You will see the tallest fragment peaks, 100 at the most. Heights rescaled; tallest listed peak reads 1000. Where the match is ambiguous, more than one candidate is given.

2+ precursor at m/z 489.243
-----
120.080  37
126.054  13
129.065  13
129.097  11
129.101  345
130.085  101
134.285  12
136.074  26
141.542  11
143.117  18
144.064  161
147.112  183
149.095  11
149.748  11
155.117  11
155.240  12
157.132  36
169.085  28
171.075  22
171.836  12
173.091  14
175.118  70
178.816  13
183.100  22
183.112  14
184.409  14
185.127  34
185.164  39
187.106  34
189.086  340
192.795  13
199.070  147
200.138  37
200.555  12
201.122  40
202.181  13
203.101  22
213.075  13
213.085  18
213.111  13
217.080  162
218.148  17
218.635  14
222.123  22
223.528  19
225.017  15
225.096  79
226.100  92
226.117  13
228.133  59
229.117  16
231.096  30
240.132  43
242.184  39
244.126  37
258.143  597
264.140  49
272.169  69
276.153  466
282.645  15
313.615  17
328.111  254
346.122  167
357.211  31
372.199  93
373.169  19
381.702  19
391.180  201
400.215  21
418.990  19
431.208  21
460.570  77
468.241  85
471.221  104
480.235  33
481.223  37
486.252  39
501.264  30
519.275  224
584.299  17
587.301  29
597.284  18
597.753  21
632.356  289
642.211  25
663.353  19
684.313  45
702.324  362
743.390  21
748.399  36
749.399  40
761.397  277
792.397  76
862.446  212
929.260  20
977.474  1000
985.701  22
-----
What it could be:
#1 DTEIKDEK | 99%
Modifications: none
Molecular formula: C40H68N10O18
Calculated mass: 976.4713 Da
Matched intensity: 74%
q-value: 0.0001
Measured neutral mass: 976.471 Da
Order not fixed by the main ion series: none
Identified fragments:
ion	m/z
y1	147.112
y2	276.153
y3	391.180
y4	519.275
y5	632.356
y6	761.397
y7	862.446
b2	217.080
b3	346.122
b5	587.301
b6	702.324
y1-H2O	129.101
y1-NH3	130.085
y2-H2O	258.143
y3-H2O	373.169
y4-H2O	501.264
y6-H2O	743.390
y6-H2O(2+)	372.199
b2-H2O	199.070
b3-H2O	328.111
b6-H2O	684.313
a2	189.086
p-H2O(2+)	480.235
p	977.474
internal-TE-CO	203.101
internal-TE-H2O	213.085
internal-TE	231.096
internal-IK	242.184
internal-KD	244.126
internal-IKD	357.211
internal-EIKD	486.252

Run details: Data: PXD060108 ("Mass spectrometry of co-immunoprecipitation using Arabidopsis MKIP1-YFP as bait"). Species of origin: Arabidopsis thaliana. The sample: strain: Col-0; extract: anti-YFP co-immunoprecipitate. Peptides were generated by digestion with trypsin. Instrument: Q Exactive. The software merged each recognised isotope cluster into one peak at charge 1.